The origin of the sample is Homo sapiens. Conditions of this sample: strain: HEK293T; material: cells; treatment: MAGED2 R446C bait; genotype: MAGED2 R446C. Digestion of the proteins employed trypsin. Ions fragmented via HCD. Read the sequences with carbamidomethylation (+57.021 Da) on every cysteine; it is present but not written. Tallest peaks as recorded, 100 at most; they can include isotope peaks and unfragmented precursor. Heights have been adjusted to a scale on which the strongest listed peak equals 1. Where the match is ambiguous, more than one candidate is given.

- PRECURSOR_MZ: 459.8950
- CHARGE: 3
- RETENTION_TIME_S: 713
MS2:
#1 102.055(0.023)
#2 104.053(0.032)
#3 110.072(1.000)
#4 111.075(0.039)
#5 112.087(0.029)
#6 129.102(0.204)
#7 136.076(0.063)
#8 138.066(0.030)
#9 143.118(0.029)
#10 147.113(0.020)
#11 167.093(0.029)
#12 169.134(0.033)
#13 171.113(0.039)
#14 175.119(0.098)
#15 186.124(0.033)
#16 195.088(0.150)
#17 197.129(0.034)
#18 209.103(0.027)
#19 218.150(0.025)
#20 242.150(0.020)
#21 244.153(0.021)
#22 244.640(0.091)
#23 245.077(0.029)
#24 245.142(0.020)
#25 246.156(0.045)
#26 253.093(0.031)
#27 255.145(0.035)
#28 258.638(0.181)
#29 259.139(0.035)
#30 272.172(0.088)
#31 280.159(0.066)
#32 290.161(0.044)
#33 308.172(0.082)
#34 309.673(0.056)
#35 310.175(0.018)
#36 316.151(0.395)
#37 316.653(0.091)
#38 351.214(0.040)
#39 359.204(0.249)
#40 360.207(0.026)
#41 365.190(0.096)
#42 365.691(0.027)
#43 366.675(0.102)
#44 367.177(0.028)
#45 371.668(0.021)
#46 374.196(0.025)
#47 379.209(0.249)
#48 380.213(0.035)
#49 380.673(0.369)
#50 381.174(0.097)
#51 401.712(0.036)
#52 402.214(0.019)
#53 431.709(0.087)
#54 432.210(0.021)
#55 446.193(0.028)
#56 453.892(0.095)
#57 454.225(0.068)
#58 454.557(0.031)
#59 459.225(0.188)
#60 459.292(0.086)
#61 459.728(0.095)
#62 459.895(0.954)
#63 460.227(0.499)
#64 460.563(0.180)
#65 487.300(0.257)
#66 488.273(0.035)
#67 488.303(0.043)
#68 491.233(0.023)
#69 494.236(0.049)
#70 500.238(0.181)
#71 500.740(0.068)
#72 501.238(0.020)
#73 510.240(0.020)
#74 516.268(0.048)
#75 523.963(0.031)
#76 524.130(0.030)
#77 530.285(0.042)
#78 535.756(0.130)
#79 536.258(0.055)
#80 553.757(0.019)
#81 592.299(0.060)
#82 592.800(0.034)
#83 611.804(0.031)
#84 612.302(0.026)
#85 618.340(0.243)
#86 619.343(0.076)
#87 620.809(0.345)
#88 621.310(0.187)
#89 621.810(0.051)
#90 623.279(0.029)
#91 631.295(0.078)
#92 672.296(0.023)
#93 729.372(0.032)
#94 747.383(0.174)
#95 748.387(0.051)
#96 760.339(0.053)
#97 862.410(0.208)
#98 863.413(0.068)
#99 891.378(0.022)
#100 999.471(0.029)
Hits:
- HGLAHDEMKSPR (confidence 99%)
Modifications: none | Cleavages seen: 11 of 11 | Organism: Homo sapiens | Measured neutral mass: 1376.663 Da
Ions assigned: 110.072 immonium H, 459.895 precursor^3+, 460.227 precursor^3+ iso1, 316.151 b6^2+, 380.673 b7^2+, 620.809 y11^2+, 487.300 y4, 359.204 y3, 379.209 b4, 618.340 y5, 862.410 y7, 621.310 y11^2+ iso1, 258.638 b5^2+, 500.238 y8^2+, 460.563 precursor^3+ iso2, 747.383 y6, 195.088 b2, 535.756 y9^2+, 175.119 y1, 381.174 b7^2+ iso1, 365.190 y6-18^2+, 453.892 precursor-18^3+, 316.653 b6^2+ iso1, 272.172 y2, 431.709 y7^2+, 308.172 b3, 631.295 b6, 619.343 y5 iso1, 454.225 precursor-18^3+ iso1, 500.740 y8^2+ iso1, 863.413 y7 iso1, 592.299 y10^2+, 309.673 y5^2+, 536.258 y9^2+ iso1, 760.339 b7, 621.810 y11^2+ iso2, 748.387 y6 iso1, 516.268 b5, 290.161 b3-18, 488.303 y4 iso1, 351.214 a4, 111.075 immonium H iso1, 171.113 GL internal, 488.273 a5, 259.139 b5^2+ iso1, 380.213 b4 iso1, 255.145 y2-17, 592.800 y10^2+ iso1, 729.372 y6-18, 104.053 immonium M, 454.557 precursor-18^3+ iso2, 253.093 HD internal, 611.804 y11-18^2+, 999.471 y8, 167.093 a2, 143.118 GL-28 internal, 245.077 DE internal, 112.087 immonium R-17, 446.193 b8^2+, 365.691 y6-18^2+ iso1, 209.103 AH internal, 612.302 y11-18^2+ iso1, 360.207 y3 iso1, 374.196 y6^2+, 491.233 y8-18^2+, 102.055 immonium E, 891.378 b8, 432.210 y7^2+ iso1, 371.668 b7-18^2+, 244.153 y4^2+, 510.240 b9^2+, 242.150 GLA internal, 501.238 y8^2+ iso2, 553.757 b10^2+, 310.175 y5^2+ iso1